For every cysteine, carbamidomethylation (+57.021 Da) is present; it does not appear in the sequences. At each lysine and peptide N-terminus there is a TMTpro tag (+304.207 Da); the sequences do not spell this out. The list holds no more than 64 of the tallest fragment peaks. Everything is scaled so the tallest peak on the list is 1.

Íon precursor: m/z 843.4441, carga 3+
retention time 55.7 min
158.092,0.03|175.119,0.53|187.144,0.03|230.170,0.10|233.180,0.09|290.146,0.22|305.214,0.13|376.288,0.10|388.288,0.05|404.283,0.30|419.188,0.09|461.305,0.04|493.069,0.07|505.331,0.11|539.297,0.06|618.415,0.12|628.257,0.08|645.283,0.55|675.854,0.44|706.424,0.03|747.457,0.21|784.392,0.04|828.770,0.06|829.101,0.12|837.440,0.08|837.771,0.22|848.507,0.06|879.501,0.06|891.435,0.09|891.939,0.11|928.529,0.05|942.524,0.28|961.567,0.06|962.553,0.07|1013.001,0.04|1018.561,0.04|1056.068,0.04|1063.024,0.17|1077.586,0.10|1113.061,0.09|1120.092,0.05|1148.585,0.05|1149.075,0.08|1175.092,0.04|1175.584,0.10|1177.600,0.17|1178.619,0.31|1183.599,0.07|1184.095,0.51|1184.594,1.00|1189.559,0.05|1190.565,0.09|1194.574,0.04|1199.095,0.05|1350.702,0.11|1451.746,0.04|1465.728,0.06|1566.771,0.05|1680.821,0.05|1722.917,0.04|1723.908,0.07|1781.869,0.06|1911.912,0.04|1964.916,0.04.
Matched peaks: 158.092 = y1-17, 175.119 = y1, 290.146 = y2, 305.214 = tag ion, 376.288 = a1, 404.283 = b1, 419.188 = y3, 505.331 = b2, 539.297 = y6^2, 618.415 = b3, 628.257 = y5-17, 645.283 = y5, 675.854 = y8^2, 706.424 = int(CLK), 747.457 = b4, 837.440 = precursor-18^3, 837.771 = precursor-17^3, 848.507 = b5, 891.435 = y12^2, 891.939 = y12^2 isotope, 942.524 = b11^2, 962.553 = b6, 1063.024 = y15^2, 1077.586 = y6, 1120.092 = b14^2, 1177.600 = b15^2, 1178.619 = b8, 1350.702 = y8, 1451.746 = b10, 1465.728 = y9, 1566.771 = y10, 1680.821 = y11, 1781.869 = y12
Possible peptides:
* VTLETNTDCLKPEEDR	0.99
Formula: C94[13C]14H180N24[15N]4O38S | Calculated mass: 2527.3085 Da | Error: +0.8 ppm | Explained intensity: 61% | Bond coverage: 13 of 15 | Protein match: STE20-like serine/threonine-protein kinase (Slk, O54988) | Organism: Mus musculus

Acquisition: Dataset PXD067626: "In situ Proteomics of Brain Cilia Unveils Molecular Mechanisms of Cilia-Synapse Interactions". The sample comes from Mus musculus. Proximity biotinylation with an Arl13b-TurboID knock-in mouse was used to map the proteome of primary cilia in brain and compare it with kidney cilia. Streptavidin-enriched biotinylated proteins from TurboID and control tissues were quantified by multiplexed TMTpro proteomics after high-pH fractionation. Experimental condition: extract: streptavidin-enriched biotinylated proteins; fraction: fraction 3. The proteins were cleaved with trypsin. Peptides were fragmented with HCD.